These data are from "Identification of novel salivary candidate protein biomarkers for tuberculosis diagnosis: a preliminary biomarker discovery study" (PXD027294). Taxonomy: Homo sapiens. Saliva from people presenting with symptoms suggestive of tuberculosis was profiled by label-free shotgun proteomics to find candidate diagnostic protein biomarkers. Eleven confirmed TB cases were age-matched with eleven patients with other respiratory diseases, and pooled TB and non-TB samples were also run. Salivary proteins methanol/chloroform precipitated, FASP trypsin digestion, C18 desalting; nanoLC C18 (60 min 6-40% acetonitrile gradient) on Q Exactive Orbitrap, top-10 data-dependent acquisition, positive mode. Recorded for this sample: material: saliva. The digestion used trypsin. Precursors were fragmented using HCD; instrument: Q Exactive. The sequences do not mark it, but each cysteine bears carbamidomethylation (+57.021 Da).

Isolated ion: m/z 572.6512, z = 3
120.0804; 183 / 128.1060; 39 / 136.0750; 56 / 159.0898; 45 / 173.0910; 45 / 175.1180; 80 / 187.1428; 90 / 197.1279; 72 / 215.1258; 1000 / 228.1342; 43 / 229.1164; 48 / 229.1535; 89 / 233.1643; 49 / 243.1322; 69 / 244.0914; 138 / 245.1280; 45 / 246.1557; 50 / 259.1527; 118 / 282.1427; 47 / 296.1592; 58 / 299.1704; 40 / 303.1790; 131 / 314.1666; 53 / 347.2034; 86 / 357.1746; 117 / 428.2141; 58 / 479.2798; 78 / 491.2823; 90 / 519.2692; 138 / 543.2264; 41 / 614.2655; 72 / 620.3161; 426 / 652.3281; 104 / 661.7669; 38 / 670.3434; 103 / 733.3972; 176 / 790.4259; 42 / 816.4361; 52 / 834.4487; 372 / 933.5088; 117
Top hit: ELALNELVTLTCLAR [firm]
Modifications: only the fixed ones
Elemental formula: C74H130N20O24S
Theoretical neutral mass: 1714.9288 Da
Precursor mass error: +1.8 ppm
Share of listed intensity explained: 43%
Bonds covered: 10 of 14
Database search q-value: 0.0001
Neutral mass: 1714.932 Da
Specificity: one end was not made by the enzyme
Fragment assignments:
y1	175.1180
b2	243.1322
y2	246.1557
b3-H2O	296.1592
ALN internal	299.1704
b3	314.1666
LNE internal	357.1746
ALNE internal	428.2141
y4	519.2692
y5	620.3161
b6-H2O	652.3281
b6	670.3434
y6	733.3972
y7-H2O	816.4361
y7	834.4487
y8	933.5088